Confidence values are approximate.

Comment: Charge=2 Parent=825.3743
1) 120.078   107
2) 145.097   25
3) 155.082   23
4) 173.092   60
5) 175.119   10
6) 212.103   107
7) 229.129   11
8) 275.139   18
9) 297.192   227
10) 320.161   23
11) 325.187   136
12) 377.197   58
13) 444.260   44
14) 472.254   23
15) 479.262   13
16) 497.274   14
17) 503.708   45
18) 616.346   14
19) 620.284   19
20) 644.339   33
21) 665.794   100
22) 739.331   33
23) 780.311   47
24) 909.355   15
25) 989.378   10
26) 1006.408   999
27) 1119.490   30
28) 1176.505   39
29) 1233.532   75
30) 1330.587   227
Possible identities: {"TAFPGGIPEC[Carbamidomethyl]GADAMR": 0.99}
Formula: C69H108N20O23S2 | Error: +0.2 ppm | Bonds covered: 11 of 15 | Protein: Valine--tRNA ligase, mitochondrial (SMACR_05409, A0A8S8ZMW2) | Position in protein: 731-746
Assigned peaks: 120.078 imm(F) | 145.097 a2 | 155.082 b2-H2O | 173.092 b2 | 175.119 y1 | 212.103 internal-PGG | 320.161 b3 | 325.187 internal-PGGI | 377.197 y3 | 503.708 y9^2 | 616.346 a7 | 620.284 y6 | 644.339 b7 | 665.794 y13^2 | 739.331 y14^2 | 780.311 y7 | 909.355 y8 | 989.378 y9-NH3 | 1006.408 y9 | 1119.490 y10 | 1176.505 y11 | 1233.532 y12 | 1330.587 y13

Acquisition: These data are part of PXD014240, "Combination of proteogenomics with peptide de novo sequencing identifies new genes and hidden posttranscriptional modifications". Organism: Sordaria macrospora. Digest: trypsin.